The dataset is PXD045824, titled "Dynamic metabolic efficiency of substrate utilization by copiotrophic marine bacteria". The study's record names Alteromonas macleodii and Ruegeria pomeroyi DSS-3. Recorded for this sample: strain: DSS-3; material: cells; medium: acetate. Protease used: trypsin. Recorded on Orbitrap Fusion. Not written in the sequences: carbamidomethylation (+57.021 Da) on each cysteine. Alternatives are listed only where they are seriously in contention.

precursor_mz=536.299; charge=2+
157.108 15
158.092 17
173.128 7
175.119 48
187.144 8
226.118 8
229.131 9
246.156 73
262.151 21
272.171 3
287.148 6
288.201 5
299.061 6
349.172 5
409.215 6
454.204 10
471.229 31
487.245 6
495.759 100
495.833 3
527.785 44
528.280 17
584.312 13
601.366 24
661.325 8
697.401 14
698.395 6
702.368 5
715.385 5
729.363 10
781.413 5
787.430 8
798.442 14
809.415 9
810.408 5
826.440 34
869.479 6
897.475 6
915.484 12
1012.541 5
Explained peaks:
- y1-H2O, 157.108
- y1-NH3, 158.092
- y1, 175.119
- y2-NH3, 229.131
- y2, 246.156
- b4-NH3, 454.204
- b4, 471.229
- prec-NH3 2+, 527.785
- b5, 584.312
- y5, 601.366
- b6, 697.401
- y7, 787.430
- a7, 798.442
- b7-NH3, 809.415
- b7, 826.440
- a8, 869.479
- b8, 897.475
- y8, 915.484
Leading candidate: RQADLLEAR
Probability correct: 0.99
Molecular formula: C44H78N16O15
Calculated monoisotopic mass: 1070.5833 Da
Intensity explained: 61%
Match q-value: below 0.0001
Protein match: Homoserine dehydrogenase (hom, Q5LSN3)
Precursor neutral mass: 1070.583 Da
Residues the ladder does not order: A3-D4